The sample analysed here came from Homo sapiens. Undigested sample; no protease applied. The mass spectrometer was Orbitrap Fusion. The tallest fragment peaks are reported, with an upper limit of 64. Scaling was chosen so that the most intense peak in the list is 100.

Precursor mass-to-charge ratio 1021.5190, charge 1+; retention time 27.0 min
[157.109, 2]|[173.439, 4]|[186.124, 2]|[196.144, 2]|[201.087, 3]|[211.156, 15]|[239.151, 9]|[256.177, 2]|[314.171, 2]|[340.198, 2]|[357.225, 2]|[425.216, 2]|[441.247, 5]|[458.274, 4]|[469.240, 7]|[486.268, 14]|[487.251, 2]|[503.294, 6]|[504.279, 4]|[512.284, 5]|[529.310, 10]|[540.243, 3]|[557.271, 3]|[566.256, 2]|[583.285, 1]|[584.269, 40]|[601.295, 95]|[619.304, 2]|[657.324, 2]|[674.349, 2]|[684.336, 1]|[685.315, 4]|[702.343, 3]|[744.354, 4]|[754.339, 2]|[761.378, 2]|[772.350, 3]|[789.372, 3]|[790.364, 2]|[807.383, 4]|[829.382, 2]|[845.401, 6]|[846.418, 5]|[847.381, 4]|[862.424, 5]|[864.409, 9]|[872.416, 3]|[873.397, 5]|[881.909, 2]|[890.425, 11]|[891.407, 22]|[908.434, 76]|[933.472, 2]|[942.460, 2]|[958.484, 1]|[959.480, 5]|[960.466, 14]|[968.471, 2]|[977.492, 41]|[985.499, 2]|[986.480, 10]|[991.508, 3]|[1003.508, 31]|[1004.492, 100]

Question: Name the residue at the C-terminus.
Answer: That is leucine or isoleucine (L/I).

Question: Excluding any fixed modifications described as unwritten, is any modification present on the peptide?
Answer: The answer is no.

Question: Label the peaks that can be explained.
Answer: b2 256.177; b3 357.225; a4 458.274; b4-NH3 469.240; b4 486.268; b5-H2O 583.285; b5-NH3 584.269; b5 601.295; a6 674.349; b6-H2O 684.336; b6-NH3 685.315; b6 702.343; a7 761.378; b7-NH3 772.350; b7 789.372; a8 862.424; b8-H2O 872.416; b8-NH3 873.397; b8 890.425; prec-H2O 1003.508; prec-NH3 1004.492

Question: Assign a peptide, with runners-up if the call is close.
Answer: RVTEDTSTL
Confidence: 99%

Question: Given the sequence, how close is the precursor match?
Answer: Taking 1021.5160 as the calculated m/z, the error equals +2.9 ppm.

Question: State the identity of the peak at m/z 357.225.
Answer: Peak at m/z 357.225, assigned b3: the first 3 residues (RVT), charge 1+.

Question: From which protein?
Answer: Antigen peptide transporter 1 (TAP1, Q03518), residues 287 to 295.